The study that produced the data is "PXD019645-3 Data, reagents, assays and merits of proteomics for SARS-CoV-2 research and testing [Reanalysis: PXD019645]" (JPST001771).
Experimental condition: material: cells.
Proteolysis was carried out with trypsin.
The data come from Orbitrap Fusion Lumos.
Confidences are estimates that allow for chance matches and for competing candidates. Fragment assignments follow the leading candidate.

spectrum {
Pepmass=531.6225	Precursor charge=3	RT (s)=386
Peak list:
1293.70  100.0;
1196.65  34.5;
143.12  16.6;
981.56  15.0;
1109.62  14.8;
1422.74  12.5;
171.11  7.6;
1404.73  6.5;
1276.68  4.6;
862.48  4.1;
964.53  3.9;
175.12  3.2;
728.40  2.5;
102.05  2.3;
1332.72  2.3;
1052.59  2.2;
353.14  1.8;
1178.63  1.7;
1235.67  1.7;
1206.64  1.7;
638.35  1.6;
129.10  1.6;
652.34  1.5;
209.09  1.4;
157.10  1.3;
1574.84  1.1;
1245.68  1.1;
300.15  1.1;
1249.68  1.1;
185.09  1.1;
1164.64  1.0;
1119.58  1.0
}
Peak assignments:
175.12,y(1) +R
728.40,y(6)
981.56,y(8) +PR
1052.59,y(9) +A
1109.62,y(10) +G
1196.65,y(11) +S
1293.70,y(12) +P
1422.74,y(13) +E
171.11,b(2) +GL
300.15,b(3) +E
964.53,y(8)-NH3
1178.63,y(11)-H2O
1276.68,y(12)-NH3
638.35,y(12)-H2O++
1404.73,y(13)-H2O
143.12,a(2)
157.10,int(PS-CO)
185.09,int(PS)
102.05,Imm-E
Likeliest peptide: GLEPSGAPRPNLTQR
Confidence in the match: confident, 99%
Chemical formula: C67H113N23O22
Error: +1.6 ppm
Intensity explained: 92%
Cleavages seen: 8 of 14
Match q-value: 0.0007